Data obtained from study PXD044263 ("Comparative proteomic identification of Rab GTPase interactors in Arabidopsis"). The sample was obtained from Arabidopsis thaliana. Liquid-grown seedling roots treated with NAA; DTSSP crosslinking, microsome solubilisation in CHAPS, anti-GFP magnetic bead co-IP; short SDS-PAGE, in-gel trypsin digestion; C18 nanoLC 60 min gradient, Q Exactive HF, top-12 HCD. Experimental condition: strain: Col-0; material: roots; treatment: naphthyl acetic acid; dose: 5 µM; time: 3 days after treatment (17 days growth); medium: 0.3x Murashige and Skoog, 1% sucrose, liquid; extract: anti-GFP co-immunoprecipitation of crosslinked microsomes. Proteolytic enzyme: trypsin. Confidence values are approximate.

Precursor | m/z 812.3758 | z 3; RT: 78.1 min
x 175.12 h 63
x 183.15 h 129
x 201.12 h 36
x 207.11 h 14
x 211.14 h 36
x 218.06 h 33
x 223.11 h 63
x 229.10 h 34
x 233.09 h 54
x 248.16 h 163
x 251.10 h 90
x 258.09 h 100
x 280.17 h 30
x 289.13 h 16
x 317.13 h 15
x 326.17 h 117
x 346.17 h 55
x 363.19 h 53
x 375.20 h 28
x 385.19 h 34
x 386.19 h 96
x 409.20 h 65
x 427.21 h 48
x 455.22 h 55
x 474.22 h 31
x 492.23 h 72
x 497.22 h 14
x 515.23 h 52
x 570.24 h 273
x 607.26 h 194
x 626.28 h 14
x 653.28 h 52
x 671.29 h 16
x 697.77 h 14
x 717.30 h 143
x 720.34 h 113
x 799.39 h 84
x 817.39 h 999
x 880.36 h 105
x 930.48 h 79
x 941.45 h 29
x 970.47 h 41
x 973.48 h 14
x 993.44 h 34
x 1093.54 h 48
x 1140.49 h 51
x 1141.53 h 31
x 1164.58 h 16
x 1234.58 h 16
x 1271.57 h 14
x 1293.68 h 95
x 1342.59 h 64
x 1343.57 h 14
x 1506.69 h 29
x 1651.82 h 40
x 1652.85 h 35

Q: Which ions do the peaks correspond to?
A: 248.16 y(2) +TK; 363.19 y(3) +D; 492.23 y(4) +E; 607.26 y(5) +D; 720.34 y(6) +L; 817.39 y(7) +P; 409.20 y(7) 2+; 930.48 y(8) +I; 1093.54 y(9) +Y; 1164.58 y(10) +A; 251.10 b(2) +YS; 626.28 b(5) +LFD; 1140.49 b(9); 1342.59 b(11) +MA; 474.22 y(4)-H2O; 799.39 y(7)-H2O; 233.09 b(2)-H2O; 346.17 b(3)-H2O; 993.44 b(8)-H2O; 497.22 b(8)-H2O 2+; 223.11 a(2); 183.15 internal-IP-CO; 201.12 internal-SL; 211.14 internal-IP; 258.09 internal-PC[Carbamidomethyl]; 289.13 internal-C[Carbamidomethyl]K; 326.17 internal-PLD; 386.19 internal-PC[Carbamidomethyl]K; 515.23 internal-PC[Carbamidomethyl]KE; 570.24 internal-PLDED; 671.29 internal-PLDEDT; 717.30 internal-PC[Carbamidomethyl]KEMA

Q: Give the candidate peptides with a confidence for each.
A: YSLFDPC[Carbamidomethyl]KEMAYIPLDEDTK - very high

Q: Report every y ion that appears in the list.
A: y2, y3, y4, y5, y6, y7, y8, y9 and y10.

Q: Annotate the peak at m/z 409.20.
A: mz=409.20; ion=y(7) 2+; description=the last 7 residues (PLDEDTK), charge 2+